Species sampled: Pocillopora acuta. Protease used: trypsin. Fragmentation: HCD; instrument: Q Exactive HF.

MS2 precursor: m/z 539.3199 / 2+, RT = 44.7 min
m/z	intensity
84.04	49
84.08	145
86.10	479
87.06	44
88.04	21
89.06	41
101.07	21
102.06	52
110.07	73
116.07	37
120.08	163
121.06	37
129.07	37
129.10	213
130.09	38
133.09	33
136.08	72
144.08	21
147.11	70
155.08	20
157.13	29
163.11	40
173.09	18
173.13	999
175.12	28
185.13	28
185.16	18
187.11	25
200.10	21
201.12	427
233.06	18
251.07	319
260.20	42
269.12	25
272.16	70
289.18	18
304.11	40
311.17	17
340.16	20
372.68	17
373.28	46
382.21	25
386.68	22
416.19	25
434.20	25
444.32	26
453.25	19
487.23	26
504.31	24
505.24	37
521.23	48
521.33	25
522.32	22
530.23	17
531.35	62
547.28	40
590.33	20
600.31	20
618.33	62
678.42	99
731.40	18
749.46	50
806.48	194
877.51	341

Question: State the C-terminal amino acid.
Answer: K, lysine.

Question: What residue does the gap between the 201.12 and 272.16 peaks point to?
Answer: Observed 71.04, residue mass 71.04, matched to alanine (A).

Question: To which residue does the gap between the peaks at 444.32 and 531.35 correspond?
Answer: The difference is 87.03, which corresponds to serine (S), residue mass 87.03.

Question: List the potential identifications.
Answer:
1) SLAGAFSALLK [almost certain, 99%]

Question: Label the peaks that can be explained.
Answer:
mz,ion
84.08,immonium K-NH3
86.10,immonium L/I
101.07,int(AG-CO)
120.08,immonium F
129.07,int(AG)
129.10,y1-H2O
130.09,y1-NH3
147.11,y1
157.13,int(LA-CO)
173.13,a2
185.13,int(LA)
200.10,int(AGA)
201.12,b2
260.20,y2
272.16,b3
311.17,b4-H2O
373.28,y3
382.21,b5-H2O
444.32,y4
531.35,y5
547.28,b6
678.42,y6
749.46,y7
806.48,y8
877.51,y9

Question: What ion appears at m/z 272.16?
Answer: The signal at m/z 272.16 corresponds to b3, namely the first 3 residues (SLA), charge 1+.

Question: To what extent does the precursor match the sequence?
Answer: Computed m/z 539.3188, giving +2.1 ppm error.